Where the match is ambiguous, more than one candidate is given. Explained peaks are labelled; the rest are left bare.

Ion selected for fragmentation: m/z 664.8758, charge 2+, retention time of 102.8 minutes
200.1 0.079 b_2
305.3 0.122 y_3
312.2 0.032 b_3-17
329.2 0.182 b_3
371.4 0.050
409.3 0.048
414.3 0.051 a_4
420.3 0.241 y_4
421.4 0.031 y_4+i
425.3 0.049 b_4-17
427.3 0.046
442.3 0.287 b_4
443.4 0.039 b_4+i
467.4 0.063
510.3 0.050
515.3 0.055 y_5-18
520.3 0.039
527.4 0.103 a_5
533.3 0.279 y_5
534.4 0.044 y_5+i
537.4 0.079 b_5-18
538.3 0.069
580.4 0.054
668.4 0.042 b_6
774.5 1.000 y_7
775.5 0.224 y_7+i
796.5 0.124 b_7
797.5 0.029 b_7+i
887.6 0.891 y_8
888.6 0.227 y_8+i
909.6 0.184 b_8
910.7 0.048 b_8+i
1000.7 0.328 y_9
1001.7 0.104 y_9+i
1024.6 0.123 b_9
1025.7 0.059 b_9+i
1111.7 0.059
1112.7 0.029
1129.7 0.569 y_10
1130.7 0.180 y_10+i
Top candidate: AQEIILQLDSAK
Posterior probability: 99%
Other candidates: none close
Modified residues: none | Elemental formula: C58H101N15O20 | Matched intensity: 92% | Backbone bonds with an ion: 8 of 11 | From protein: Penicillin-binding protein activator (B9G79_00370, A0A1Z3N3S5) | Position in protein: 163-174 | Precursor neutral mass: 1327.737 Da | Residues the ladder does not order: A1-Q2, S10-K12

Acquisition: Recorded for this sample: organism: Bdellovibrio bacteriovorus; material: cells; extract: sucrose gradient top fraction (soluble cytosolic proteins); method: LTQ Orbitrap Velos, CID, 120 min stepped gradient. Digestion enzyme: trypsin. The spectra were recorded with CID fragmentation. Low-resolution MS/MS; allow 0.5 m/z on fragment masses.